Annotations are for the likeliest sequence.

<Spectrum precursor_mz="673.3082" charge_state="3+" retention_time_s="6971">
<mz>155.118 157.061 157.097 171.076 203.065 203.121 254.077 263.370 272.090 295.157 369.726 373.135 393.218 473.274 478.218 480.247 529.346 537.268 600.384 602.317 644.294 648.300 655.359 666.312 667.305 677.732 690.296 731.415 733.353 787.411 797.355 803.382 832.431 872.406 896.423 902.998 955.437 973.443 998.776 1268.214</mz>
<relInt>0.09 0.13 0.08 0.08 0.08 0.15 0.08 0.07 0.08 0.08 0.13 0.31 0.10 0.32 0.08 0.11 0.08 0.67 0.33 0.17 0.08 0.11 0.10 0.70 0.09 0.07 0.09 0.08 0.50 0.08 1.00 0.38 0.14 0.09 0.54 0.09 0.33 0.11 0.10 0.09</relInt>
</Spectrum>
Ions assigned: 393.22 = y3; 480.25 = y4; 537.27 = y5; 666.31 = y6; 797.36 = y7; 896.42 = y8; 203.07 = b2; 690.30 = b7; 803.38 = b8; 473.27 = y5-CH4SO; 602.32 = y6-CH4SO; 648.30 = y6-H2O; 733.35 = y7-CH4SO; 272.09 = b3-H2O; 373.14 = b4-H2O; 872.41 = b9-H2O; 973.44 = b10-H2O; 667.31 = p-H2O^3+
Candidate peptides:
* N(deam)SSTIDALSTMVMEGSM(ox)VK | firm, 98%
PTMs: deamidation on N1 and oxidation on M17; Formula: C81H140N20O33S3; Error: -1.3 ppm; Share of listed intensity explained: 68%; Bonds covered: 9 of 18; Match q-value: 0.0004; Species: Bacillus subtilis; Neutral mass: 2016.903 Da; Order not shown by the fragments: N1-S2, S3-A7, S9-M11, M17-K19

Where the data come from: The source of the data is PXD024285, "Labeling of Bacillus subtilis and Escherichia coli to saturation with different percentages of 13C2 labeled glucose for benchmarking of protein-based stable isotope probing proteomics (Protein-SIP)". The study covers Escherichia coli and Bacillus subtilis subsp. subtilis 6051-HGW. Benchmark for protein-based stable isotope probing: Escherichia coli and Bacillus subtilis pure cultures were grown to saturation labeling with glucose in which 0 to 10% was replaced by single-carbon labeled 13C2 glucose (eight levels, triplicate cultures). Proteomes were measured to test algorithms estimating 13C content of peptides. Cell pellets lysed in SDS/DTT buffer at 95 °C, FASP tryptic digestion; 400-800 ng peptides on C18 precolumn and 50 cm PepMap C18 column, 140 min gradient, Q Exactive Plus, MS1 resolution 70,000, data-dependent MS/MS. Recorded for this sample: strain: ATCC 6051; material: cells; medium: Bacillus minimal medium with glucose; treatment: glucose-2-13C labeling; dose: 0% 13C2 glucose (natural abundance). Enzyme used for proteolysis: trypsin. Recorded with HCD fragmentation (instrument: Q Exactive Plus).